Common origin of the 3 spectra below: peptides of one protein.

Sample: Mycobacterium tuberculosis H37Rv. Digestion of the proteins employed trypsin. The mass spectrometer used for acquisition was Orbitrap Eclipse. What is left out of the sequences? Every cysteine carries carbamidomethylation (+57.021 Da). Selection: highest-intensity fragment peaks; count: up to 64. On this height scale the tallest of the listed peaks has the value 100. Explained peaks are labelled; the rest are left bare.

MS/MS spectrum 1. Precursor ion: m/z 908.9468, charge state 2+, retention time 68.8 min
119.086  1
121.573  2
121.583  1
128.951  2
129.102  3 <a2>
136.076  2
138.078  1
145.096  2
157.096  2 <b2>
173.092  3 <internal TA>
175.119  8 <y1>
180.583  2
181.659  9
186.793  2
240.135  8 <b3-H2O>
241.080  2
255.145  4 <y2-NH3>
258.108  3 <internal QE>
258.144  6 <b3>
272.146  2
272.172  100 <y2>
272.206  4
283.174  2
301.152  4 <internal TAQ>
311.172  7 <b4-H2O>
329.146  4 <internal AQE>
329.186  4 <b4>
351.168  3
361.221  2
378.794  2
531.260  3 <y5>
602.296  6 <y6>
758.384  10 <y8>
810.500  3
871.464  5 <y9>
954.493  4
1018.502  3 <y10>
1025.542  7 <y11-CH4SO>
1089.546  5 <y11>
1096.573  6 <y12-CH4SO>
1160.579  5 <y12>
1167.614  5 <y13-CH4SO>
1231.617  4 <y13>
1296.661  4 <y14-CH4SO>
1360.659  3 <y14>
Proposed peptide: GVTAQEAAAM(ox)IGVASGDPR
Confidence: 99%

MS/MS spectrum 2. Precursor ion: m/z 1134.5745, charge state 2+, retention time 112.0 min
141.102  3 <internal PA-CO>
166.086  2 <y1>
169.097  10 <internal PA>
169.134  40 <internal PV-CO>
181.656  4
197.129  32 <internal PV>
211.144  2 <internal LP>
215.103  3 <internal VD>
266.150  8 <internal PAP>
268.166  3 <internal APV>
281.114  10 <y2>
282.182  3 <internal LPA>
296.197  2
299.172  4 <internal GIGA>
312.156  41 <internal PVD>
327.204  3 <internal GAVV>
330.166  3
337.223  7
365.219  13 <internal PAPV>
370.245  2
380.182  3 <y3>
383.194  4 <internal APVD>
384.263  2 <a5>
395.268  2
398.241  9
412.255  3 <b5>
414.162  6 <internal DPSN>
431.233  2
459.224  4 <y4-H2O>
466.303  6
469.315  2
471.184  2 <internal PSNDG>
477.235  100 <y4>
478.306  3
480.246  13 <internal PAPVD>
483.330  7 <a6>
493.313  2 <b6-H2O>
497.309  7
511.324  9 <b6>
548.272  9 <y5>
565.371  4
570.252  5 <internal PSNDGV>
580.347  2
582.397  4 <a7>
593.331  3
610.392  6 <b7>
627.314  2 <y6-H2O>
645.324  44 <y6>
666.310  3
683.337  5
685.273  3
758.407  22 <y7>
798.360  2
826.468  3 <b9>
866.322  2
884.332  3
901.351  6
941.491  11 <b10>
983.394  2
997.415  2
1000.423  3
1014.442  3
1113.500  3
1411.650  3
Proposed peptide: LGIGAVVTDDPSNDGVLPAPVDF
Confidence: 99%

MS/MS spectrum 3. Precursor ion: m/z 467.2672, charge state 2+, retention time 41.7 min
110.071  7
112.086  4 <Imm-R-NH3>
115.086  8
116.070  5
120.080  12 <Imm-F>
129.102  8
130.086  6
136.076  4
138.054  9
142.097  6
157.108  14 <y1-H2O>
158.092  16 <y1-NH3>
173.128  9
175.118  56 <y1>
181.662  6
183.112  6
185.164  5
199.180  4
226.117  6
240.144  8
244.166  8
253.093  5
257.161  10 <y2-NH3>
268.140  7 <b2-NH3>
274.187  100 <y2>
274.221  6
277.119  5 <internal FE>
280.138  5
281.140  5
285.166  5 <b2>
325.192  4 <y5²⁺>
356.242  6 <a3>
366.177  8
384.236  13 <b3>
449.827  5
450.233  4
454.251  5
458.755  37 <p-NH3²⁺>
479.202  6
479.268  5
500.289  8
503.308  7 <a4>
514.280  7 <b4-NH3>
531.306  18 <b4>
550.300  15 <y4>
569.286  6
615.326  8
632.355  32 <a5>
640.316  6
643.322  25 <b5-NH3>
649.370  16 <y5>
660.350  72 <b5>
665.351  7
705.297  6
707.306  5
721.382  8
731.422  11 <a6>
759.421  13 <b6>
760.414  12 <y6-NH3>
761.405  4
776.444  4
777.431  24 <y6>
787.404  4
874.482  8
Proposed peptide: RQVFEVR
Confidence: 99%

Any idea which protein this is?
Protein RecA (recA, P9WHJ3).

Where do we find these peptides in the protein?
RQVFEVR (534-540), GVTAQEAAAMIGVASGDPR (600-618), LGIGAVVTDDPSNDGVLPAPVDF (768-790).

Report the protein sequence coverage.
49 of the 790 residues, or 6%.